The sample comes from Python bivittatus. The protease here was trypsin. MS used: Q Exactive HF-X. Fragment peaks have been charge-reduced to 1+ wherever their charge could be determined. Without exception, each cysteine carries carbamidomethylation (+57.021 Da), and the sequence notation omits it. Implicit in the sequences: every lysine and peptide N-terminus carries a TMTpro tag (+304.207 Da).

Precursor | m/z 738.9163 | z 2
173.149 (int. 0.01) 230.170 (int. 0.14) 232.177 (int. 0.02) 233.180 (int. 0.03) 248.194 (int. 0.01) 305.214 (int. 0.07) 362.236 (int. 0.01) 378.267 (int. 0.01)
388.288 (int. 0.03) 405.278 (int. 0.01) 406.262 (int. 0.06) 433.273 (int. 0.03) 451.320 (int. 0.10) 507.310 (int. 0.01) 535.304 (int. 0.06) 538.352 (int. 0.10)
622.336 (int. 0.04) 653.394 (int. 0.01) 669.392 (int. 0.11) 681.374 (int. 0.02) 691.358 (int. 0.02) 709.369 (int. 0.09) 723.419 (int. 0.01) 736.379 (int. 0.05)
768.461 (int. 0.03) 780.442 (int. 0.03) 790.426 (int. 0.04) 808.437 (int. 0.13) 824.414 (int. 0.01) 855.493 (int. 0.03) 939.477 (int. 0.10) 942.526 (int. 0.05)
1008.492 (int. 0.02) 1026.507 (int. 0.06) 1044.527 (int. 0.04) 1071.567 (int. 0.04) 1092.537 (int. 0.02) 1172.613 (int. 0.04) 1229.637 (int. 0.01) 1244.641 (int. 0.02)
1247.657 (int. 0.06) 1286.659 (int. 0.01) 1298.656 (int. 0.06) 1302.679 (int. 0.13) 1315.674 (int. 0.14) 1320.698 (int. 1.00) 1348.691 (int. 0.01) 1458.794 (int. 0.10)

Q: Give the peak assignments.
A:
* 451.320 = y1
* 538.352 = y2
* 669.392 = y3
* 768.461 = y4
* 855.493 = y5
* 942.526 = y6
* 1071.567 = y7
* 406.262 = b1
* 535.304 = b2
* 622.336 = b3
* 709.369 = b4
* 808.437 = b5
* 939.477 = b6
* 1026.507 = b7
* 691.358 = b4-H2O
* 790.426 = b5-H2O
* 1008.492 = b7-H2O
* 378.267 = a1
* 507.310 = a2
* 681.374 = a4
* 780.442 = a5
* 305.214 = tag ion

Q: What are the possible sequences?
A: TESSVMSK
P(correct): 99%

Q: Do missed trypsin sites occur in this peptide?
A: None present.